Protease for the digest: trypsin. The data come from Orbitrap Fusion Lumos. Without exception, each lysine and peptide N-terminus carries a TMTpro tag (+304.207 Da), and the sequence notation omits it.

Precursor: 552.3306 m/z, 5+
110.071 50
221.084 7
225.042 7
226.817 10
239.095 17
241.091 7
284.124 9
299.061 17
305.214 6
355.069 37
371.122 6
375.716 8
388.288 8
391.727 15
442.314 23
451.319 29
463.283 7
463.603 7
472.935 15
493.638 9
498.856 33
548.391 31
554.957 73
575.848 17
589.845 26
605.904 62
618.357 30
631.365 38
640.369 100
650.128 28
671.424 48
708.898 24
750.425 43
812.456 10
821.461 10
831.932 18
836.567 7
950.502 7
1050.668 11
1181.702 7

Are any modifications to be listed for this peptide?
No modifications to list.

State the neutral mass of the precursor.
2756.617 Da; that is (m/z − 1.00728) times 5.

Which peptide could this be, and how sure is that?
{"GTYRPVTVTHMDVLKK": 0.99}

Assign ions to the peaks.
b9++ (640.37) | b12+++ (554.96) | y5++ (605.90) | Imm-H (110.07) | y6++ (671.42) | b9-H2O++ (631.37) | y3++ (498.86) | y4++ (548.39) | y1 (451.32) | b8++ (589.85) | b10++ (708.90) | y2++ (442.31) | b12++ (831.93) | b10+++ (472.94) | b4++ (391.73) | y7+++ (493.64) | b2 (463.28) | intact tag (305.21)

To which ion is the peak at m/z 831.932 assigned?
What appears at m/z 831.932 is b12++, namely the first 12 residues (GTYRPVTVTHMD), charge 2+.

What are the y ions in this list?
y1, y2, y3, y4, y5, y6 and y7.

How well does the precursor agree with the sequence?
The m/z should be 552.3311 in theory, so the error is -1.0 ppm.

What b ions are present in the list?
b2, b4, b8, b9, b10 and b12.